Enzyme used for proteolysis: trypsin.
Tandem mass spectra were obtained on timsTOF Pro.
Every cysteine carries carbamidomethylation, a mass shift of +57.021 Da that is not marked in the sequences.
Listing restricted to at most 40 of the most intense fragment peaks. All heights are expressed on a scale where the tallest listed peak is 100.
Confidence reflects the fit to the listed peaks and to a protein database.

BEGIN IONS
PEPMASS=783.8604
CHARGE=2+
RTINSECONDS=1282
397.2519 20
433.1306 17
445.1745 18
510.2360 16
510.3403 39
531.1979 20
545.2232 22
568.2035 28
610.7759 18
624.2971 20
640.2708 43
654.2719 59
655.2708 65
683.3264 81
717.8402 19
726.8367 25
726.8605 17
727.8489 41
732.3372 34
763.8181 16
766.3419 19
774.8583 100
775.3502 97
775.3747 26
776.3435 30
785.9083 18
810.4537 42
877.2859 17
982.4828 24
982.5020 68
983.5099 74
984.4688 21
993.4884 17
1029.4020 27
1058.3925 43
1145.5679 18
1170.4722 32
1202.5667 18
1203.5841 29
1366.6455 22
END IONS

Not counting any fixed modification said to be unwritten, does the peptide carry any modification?
No reportable modification.

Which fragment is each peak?
397.2519 y3 +HIK | 510.3403 y4 +I | 810.4537 y6 +HY | 982.5020 y8 +GD | 1145.5679 y9 +Y | 1202.5667 y10 +G | 683.3264 y11^2 +Y | 726.8367 y12^2 +S | 1170.4722 b10 | 654.2719 b11^2 +H | 717.8402 y12-18^2 | 568.2035 b5-17 | 774.8583 prec-18^2 | 775.3502 prec-17^2 | 983.5099 y8 M+1

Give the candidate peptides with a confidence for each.
1. NSYGYGDHYIHIK | 0.99

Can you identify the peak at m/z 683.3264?
m/z 683.3264 is labelled y11^2, which refers to the last 11 residues (YGYGDHYIHIK), charge 2+.